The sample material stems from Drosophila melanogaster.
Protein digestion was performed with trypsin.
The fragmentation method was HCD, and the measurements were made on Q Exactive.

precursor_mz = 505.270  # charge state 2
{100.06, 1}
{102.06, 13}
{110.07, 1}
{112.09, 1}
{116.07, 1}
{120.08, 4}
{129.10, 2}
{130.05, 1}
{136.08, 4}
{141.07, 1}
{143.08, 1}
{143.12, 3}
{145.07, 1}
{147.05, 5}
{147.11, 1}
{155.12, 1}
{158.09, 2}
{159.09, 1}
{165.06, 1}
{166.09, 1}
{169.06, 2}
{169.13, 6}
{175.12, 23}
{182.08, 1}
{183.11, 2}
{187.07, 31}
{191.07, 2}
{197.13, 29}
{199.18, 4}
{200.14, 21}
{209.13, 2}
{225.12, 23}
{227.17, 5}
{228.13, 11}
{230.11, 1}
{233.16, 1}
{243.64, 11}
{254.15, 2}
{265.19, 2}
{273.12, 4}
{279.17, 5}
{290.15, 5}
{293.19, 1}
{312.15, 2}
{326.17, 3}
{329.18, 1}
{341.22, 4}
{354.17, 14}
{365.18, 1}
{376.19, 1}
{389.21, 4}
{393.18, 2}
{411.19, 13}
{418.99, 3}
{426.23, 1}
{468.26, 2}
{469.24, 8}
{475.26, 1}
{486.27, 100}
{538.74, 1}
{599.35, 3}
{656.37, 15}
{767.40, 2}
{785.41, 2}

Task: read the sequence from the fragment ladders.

The precursor at m/z 505.270, charge 2+, has a neutral mass of 1008.525 Da.

y series from the C-terminal end, starting value H2O + H+ (19.018):
y1 175.12: +156.10 = R
y2 290.15: +115.03 = D
y3 389.21: +99.06 = V
y4 486.27: +97.06 = P
y5 599.35: +113.08 = L/I
y6 656.37: +57.02 = G
y7 785.41: +129.04 = E
Remaining mass between the last y ion and MH+: 224.12 = a stretch of undetermined residues

The b-ion series, read from the N-terminus, with a start of 1.007 (one proton):
b(n) 225.12: +224.11 = a stretch of undetermined residues
b(n) 354.17: +129.05 = E
b(n) 411.19: +57.02 = G

These singly charged ions give only part of the sequence: (224.11 Da)EGLPVDR. Read L as L or I.

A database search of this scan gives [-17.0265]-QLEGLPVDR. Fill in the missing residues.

The gap of 224.11 is [-17.0265]-QL, calculated 224.116.
Its calculated mass is 1008.524 Da, and the precursor gives 1008.525.

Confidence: secure, 99%
Annotated peaks: immonium E 102.06 | immonium R-NH3 112.09 | y1-NH3+ 158.09 | internal EG-H2O 169.06 | y1+ 175.12 | internal EG 187.07 | a2+ 197.13 | b2+ 225.12 | y4++ 243.64 | y2-NH3+ 273.12 | y2+ 290.15 | internal PVD 312.15 | a3+ 326.17 | b3+ 354.17 | y3+ 389.21 | b4-H2O+ 393.18 | b4+ 411.19 | y4-H2O+ 468.26 | y4-NH3+ 469.24 | y4+ 486.27 | y5+ 599.35 | y6+ 656.37 | y7-H2O+ 767.40 | y7+ 785.41